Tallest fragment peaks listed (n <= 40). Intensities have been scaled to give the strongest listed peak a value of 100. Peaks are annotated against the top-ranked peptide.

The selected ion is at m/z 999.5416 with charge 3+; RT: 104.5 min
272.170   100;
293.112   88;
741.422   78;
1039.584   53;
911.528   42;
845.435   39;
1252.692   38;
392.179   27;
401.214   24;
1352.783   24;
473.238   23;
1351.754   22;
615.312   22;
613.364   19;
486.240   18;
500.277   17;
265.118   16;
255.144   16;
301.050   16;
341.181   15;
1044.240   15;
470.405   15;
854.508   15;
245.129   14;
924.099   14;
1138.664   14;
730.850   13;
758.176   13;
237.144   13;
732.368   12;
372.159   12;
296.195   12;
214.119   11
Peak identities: 272.170 [y2 +PR], 401.214 [y3 +E], 500.277 [y4 +V], 613.364 [y5 +I], 741.422 [y7 +GA], 854.508 [y8 +I], 911.528 [y9 +G], 1039.584 [y10 +Q], 1138.664 [y11 +V], 1252.692 [y12 +N], 1351.754 [y13 +V], 293.112 [b2 +YE], 392.179 [b3 +V], 845.435 [b8], 255.144 [y2-NH3], 265.118 [a2], 214.119 [VN internal], 245.129 [PF internal], 296.195 [VPV internal], 341.181 [PVGS internal], 473.238 [PFLD internal], 615.312 [PFLDAA internal]
Candidates, best first:
* YEVPVGSLPFLDAASVVNVQGIGAIVEPR [0.99]
Molecular formula: C137H218N34O41; Calculated mass: 2995.6019 Da; Backbone bonds with an ion: 14 of 28; Protein's organism: Nitrospira moscoviensis; Precursor neutral mass: 2995.603 Da

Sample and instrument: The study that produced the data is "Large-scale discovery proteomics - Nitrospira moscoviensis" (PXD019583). Species: Nitrospira moscoviensis. Sample details: run type: fraction series; strain: M-1; genome: NZ_CP011801.1; material: cells; medium: NOB mineral salts medium with nitrite; setting: membrane bioreactor, steady state; extract: soluble protein fraction, high pH reversed-phase fractionated; fraction: high pH fraction 7. Enzymatic digestion was performed using trypsin. Instrument = Q Exactive.